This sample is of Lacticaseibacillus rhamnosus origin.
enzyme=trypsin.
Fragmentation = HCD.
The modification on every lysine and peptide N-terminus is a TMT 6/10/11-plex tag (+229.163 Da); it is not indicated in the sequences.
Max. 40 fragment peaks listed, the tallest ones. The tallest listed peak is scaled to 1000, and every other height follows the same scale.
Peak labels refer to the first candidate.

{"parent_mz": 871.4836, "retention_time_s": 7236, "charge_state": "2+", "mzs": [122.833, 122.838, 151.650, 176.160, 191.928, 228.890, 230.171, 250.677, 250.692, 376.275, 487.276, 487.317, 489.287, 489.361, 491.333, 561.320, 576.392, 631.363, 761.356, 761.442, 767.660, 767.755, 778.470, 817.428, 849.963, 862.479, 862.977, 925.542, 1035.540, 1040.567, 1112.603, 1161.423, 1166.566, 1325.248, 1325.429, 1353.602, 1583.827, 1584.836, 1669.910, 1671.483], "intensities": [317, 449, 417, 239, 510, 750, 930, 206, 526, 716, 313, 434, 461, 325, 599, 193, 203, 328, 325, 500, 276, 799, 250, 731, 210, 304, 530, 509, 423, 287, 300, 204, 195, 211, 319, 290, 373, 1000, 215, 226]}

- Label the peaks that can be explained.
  {"whole tag": 230.171, "y1": 376.275, "b3": 489.287, "y2": 489.361, "y3": 576.392, "b5": 631.363, "y5-NH3": 761.442, "y5": 778.470, "b7": 817.428, "precursor-H2O++": 862.479, "precursor-NH3++": 862.977, "y6": 925.542, "b9": 1035.540, "y7": 1040.567, "b10": 1166.566}

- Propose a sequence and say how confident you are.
  TGTAAADFAMSLK
Confidence: almost certain, 99%
Not ruled out: nothing close

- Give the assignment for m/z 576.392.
  The signal at m/z 576.392 corresponds to y3, namely the last 3 residues (SLK), charge 1+.

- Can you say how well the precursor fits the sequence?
  Since the calculated m/z is 871.4816, the error works out to +2.3 ppm.